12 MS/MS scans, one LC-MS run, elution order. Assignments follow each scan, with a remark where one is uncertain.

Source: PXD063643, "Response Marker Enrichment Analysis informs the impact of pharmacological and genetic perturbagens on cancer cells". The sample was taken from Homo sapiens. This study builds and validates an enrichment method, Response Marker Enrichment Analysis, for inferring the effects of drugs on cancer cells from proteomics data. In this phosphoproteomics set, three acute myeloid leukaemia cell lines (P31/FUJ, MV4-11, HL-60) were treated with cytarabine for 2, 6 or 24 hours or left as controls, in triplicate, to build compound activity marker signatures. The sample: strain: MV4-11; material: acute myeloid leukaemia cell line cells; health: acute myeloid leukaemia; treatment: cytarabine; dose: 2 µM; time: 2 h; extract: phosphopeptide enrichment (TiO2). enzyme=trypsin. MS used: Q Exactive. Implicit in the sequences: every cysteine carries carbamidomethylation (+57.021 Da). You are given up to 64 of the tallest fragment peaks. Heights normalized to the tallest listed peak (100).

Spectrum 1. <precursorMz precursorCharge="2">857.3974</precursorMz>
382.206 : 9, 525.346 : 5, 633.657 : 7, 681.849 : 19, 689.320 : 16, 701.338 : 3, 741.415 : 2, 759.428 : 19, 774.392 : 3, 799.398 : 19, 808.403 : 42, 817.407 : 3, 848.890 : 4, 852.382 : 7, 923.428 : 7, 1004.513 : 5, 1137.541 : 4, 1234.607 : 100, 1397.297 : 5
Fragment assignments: y(6) (689.320); y(7) +Y (852.382); y(8) +A (923.428); y(10) +TL (1137.541); y(11) +P (1234.607); y(12)++ +K (681.849); b(4)-H3PO4 (382.206); p-H3PO4++ (808.403); p-NH3++ (848.890)
Ranking:
#1 S(ph)PSKPTLAYPESNSR	85%
#2 SPS(ph)KPTLAYPESNSR	5%
The peaks do not settle the modification site.
Measured neutral mass: 1712.780 Da

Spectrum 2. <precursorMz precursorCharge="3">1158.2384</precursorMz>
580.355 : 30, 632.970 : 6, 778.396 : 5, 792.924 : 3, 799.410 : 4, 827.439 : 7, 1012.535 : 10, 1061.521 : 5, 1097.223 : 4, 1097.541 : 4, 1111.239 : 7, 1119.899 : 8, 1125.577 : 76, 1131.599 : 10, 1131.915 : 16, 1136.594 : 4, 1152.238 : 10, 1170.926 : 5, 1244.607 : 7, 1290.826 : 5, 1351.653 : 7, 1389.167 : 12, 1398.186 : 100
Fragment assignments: y(8) (778.396); y(14) (1351.653); y(25)++ (1244.607); y(28)++ +PPL (1398.186); b(19)++ (1061.521); y(28)-H2O++ (1389.167); b(5)-H3PO4 (580.355); b(14)-H3PO4++ (792.924); b(19)-H3PO4++ (1012.535); p-H3PO4+++ (1125.577); p-H2O+++ (1152.238)
Ranking:
#1 LLRQS(ph)PPLPGREEEPGLGDSGIQSTPGSGHAPR	60%
#2 other	40%
Measured neutral mass: 3471.693 Da

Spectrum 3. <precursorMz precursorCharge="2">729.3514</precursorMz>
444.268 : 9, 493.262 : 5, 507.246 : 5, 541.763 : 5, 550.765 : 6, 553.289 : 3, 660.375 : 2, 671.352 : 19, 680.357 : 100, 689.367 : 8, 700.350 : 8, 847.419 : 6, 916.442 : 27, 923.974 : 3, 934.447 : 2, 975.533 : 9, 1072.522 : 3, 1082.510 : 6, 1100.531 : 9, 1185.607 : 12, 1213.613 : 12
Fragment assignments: b(5) (553.289); b(6) +F (700.350); b(7) +F (847.419); b(8) +S (934.447); y(6)-H3PO4 (660.375); y(9)-H3PO4 (975.533); b(8)-H2O (916.442); b(9)-H2O++ (507.246); b(10)-H3PO4 (1100.531); b(10)-H3PO4++ (550.765); b(11)-H3PO4 (1213.613); p-H3PO4++ (680.357)
Ranking:
#1 NNRPAFFSPS(ph)LK	70%
#2 NNRPAFFS(ph)PSLK	30%
The peaks do not settle the modification site.
Measured neutral mass: 1456.688 Da

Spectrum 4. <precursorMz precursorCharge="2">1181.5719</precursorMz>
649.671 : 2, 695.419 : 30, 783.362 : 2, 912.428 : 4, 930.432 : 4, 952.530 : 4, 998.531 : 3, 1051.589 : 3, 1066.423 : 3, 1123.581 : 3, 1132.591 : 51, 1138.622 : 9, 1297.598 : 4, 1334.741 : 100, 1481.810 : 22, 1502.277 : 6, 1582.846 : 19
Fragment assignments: y(6) (695.419); y(9) +VQE (1051.589); y(10) +S (1138.622); y(12) +PV (1334.741); y(13) +F (1481.810); y(14) +T (1582.846); y(19)++ (998.531); b(9)-H3PO4 (783.362); b(10)-H3PO4 (930.432); p-H3PO4++ (1132.591)
Ranking:
#1 AQS(ph)SPASATFPVSVQEPPTKPR	65%
#2 AQSS(ph)PASATFPVSVQEPPTKPR	15%
#3 other	20%
The peaks do not settle the modification site.
Measured neutral mass: 2361.129 Da

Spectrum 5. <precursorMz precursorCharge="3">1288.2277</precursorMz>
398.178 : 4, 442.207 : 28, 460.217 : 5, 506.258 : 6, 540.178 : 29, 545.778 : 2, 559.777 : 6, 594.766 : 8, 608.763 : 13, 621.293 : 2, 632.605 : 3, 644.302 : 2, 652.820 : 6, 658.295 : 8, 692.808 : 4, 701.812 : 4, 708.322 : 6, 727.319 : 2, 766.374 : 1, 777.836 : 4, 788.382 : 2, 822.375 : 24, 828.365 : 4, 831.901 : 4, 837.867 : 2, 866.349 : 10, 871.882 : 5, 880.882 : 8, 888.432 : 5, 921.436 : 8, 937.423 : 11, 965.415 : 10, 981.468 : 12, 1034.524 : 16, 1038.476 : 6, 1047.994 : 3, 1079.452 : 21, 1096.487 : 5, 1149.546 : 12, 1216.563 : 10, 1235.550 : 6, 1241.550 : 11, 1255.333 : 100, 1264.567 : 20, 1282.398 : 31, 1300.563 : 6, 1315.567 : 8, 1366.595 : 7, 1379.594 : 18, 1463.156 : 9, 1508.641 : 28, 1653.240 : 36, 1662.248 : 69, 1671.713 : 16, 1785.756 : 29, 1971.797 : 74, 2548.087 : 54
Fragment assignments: y(4) (506.258); y(5) +D (621.293); y(6) +S (708.322); y(7) +N (822.375); y(8) +V (921.436); y(9) +L (1034.524); y(10) +D (1149.546); y(11) +D (1264.567); y(12) +D (1379.594); y(13) +E (1508.641); y(14) +Y (1671.713); y(15) +N (1785.756); y(17) +GE (1971.797); y(23) (2548.087); y(31)++ (1662.248); b(4) (540.178); b(8) (866.349); b(9) +V (965.415); b(10) +N (1079.452); b(11)++ +H (608.763); b(12) +V (1315.567); b(12)++ (658.295); b(13)++ +S (701.812); b(21)++ (1096.487); y(31)-H2O++ (1653.240); b(4)-H3PO4 (442.207); b(10)-H3PO4 (981.468); b(11)-H3PO4++ (559.777); b(13)-H3PO4++ (652.820); b(13)-H2O++ (692.808); b(16)-NH3++ (837.867); b(17)-H2O++ (880.882); b(18)-H2O++ (937.423)
Ranking:
#1 RT(ph)SDPSAAVNHVSSTTSLGENYEDDDLVNSDEVMK	55%
#2 RTS(ph)DPSAAVNHVSSTTSLGENYEDDDLVNSDEVMK	30%
#3 RTSDPS(ph)AAVNHVSSTTSLGENYEDDDLVNSDEVMK	10%
The peaks do not settle the modification site.
Measured neutral mass: 3861.661 Da

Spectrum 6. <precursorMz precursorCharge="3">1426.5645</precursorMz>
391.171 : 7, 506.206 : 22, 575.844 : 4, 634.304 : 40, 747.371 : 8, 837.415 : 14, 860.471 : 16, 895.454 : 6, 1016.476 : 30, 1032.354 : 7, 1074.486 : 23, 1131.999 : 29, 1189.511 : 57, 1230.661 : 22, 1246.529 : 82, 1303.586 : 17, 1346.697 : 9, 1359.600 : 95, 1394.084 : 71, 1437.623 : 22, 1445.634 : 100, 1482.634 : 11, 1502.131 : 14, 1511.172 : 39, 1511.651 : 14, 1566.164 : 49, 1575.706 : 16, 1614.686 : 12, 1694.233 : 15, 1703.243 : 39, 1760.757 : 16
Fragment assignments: y(4) (506.206); y(5) +K (634.304); y(7) +LI (860.471); y(10) +QLE (1230.661); y(14)++ (837.415); y(17)++ +NED (1016.476); y(21)++ (1246.529); y(23)++ +LL (1359.600); y(25)++ +GD (1445.634); y(27)-NH3++ (1566.164); b(11)-H3PO4 (1032.354)
Ranking:
#1 MES(ph)EGGADDSAEEGDLLDDDDNEDRGDDQLELIKDDEK	45%
#2 MESEGGADDS(ph)AEEGDLLDDDDNEDRGDDQLELIKDDEK	40%
The peaks do not settle the modification site.
Measured neutral mass: 4276.672 Da

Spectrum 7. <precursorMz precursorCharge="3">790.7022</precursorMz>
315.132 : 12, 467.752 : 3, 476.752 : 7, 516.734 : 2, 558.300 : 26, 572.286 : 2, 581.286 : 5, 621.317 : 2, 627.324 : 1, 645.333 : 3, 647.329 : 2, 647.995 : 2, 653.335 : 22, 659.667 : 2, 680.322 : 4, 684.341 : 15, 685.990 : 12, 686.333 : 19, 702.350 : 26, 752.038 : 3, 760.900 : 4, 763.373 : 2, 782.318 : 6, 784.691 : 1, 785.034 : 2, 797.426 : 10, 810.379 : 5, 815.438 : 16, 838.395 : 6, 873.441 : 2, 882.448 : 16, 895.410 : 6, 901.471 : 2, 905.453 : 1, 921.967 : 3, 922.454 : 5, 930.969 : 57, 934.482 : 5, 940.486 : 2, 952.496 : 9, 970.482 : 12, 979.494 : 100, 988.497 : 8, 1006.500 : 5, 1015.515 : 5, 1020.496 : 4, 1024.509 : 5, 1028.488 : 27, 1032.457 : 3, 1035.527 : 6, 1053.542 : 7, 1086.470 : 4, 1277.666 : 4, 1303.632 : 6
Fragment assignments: y(5) (558.300); y(7) +GS(ph) (782.318); y(8) +L (895.410); y(9) +H (1032.457); y(9)++ (516.734); y(16)++ (838.395); y(19)++ +PPW (1028.488); y(19)+++ (685.990); b(3) +QDA (315.132); y(6)-H3PO4 (627.324); y(7)-H3PO4 (684.341); y(8)-H3PO4 (797.426); y(9)-H3PO4 (934.482); y(9)-H3PO4++ (467.752); y(10)-H3PO4 (1035.527); y(12)-H3PO4 (1277.666); y(15)-H3PO4++ (760.900); y(17)-H3PO4++ (882.448); y(18)-H3PO4++ (930.969); y(19)-H3PO4++ (979.494); p-H2O+++ (784.691); p-NH3+++ (785.034)
Ranking:
#1 QDAPPWGSGVELTHLGS(ph)PSAQR	80%
#2 QDAPPWGS(ph)GVELTHLGSPSAQR	15%
The peaks do not settle the modification site.
Measured neutral mass: 2369.085 Da

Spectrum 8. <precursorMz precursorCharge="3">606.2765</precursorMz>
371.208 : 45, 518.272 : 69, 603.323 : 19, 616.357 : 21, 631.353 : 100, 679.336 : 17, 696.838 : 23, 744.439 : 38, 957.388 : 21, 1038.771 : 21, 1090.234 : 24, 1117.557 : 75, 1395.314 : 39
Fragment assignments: y(3) +SHK (371.208); y(4) +F (518.272); y(5) +L (631.353); y(6) +L (744.439); y(9) +DEE (1117.557); y(11)++ +FQ (696.838)
Ranking:
#1 S(ph)TGVFQDEELLFSHK	55%
#2 ST(ph)GVFQDEELLFSHK	35%
The peaks do not settle the modification site.
Measured neutral mass: 1815.808 Da

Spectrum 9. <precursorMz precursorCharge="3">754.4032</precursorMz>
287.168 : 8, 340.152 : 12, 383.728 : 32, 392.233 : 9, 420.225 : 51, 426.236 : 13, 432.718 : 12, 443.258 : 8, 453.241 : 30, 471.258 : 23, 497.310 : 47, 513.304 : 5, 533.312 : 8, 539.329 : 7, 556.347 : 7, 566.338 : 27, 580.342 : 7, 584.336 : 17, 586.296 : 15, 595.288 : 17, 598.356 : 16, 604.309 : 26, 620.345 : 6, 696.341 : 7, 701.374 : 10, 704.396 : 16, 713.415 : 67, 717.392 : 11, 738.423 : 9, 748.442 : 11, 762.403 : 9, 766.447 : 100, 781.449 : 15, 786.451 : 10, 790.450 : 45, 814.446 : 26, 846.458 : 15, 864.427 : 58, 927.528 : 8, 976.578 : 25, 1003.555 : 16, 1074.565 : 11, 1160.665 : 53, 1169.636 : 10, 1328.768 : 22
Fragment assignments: y(5) (595.288); y(6) +T (696.341); y(8) +PA (864.427); y(8)++ (432.718); y(10) +PL (1074.565); y(15)++ (762.403); b(6) (471.258); b(7) +L (584.336); b(9) +PG (738.423); b(12) +PPA (1003.555); y(3)-H3PO4 (287.168); y(5)-H3PO4 (497.310); y(6)-H3PO4 (598.356); y(6)-NH3++ (340.152); y(8)-H3PO4 (766.447); y(8)-H3PO4++ (383.728); y(10)-H3PO4 (976.578); y(12)-H3PO4 (1160.665); y(14)-H3PO4 (1328.768); y(15)-H3PO4++ (713.415); y(17)-H3PO4++ (790.450); b(6)-H2O (453.241); b(7)-H2O (566.338); b(14)-H2O (1169.636); a(7) (556.347); int. PGPPA (420.225)
Ranking:
#1 AGGTALLPGPPAPSPLPATPLS(ph)AK	90%
Measured neutral mass: 2260.188 Da

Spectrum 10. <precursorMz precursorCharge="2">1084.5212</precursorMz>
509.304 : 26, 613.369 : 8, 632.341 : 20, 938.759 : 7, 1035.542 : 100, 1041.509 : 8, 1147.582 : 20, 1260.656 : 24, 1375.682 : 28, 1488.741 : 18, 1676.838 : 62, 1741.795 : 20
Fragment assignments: y(5) (613.369); y(10) (1147.582); y(11) +L (1260.656); y(12) +D (1375.682); y(13) +L (1488.741); y(15) +GM (1676.838); p-H3PO4++ (1035.542)
Ranking:
#1 KS(ph)PVGMLDLSSWSSPEVLR	90%
Measured neutral mass: 2167.028 Da

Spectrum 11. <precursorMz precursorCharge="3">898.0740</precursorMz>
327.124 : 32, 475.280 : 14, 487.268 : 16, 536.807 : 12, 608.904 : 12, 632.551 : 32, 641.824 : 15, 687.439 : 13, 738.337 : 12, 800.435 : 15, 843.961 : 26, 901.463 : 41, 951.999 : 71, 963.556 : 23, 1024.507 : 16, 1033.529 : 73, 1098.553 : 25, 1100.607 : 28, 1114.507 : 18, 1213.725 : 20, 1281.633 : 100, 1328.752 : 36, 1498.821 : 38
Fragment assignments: y(4) (475.280); y(6) +LV (687.439); y(8) +EF (963.556); y(9) +H (1100.607); y(13) (1498.821); y(14)++ +T (800.435); y(15)++ +S (843.961); y(16)++ +D (901.463); y(17)++ +T (951.999); y(18)++ +Y (1033.529); y(18)-H2O++ (1024.507)
Ranking:
#1 DSS(ph)QEYTDSTGIDLHEFLVNTLK	45%
#2 DS(ph)SQEYTDSTGIDLHEFLVNTLK	45%
The peaks do not settle the modification site.
Measured neutral mass: 2691.200 Da

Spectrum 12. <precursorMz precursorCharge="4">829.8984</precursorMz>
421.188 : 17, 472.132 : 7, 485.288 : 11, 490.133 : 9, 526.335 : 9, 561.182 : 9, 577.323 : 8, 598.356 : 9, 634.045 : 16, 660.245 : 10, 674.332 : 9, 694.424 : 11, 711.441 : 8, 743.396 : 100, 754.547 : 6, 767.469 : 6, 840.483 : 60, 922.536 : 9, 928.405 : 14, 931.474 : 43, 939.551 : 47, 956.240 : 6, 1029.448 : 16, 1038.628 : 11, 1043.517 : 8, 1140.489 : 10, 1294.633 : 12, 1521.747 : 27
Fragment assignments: y(5) (577.323); y(7)++ +PS(ph) (421.188); y(8) +S (928.405); y(9) +T (1029.448); b(6) (598.356); b(7) +L (711.441); b(8) +E (840.483); b(9) +V (939.551); b(10) +V (1038.628); y(7)-H3PO4 (743.396); y(9)-H3PO4 (931.474); y(10)-NH3 (1140.489); y(14)-H3PO4 (1521.747); b(9)-NH3 (922.536)
Ranking:
#1 ATLQALLEVVASDDGDVLDSFQTSPS(ph)TESLK	55%
#2 ATLQALLEVVASDDGDVLDSFQTSPSTES(ph)LK	20%
#3 ATLQALLEVVASDDGDVLDSFQTSPST(ph)ESLK	10%
The peaks do not settle the modification site.
Measured neutral mass: 3315.564 Da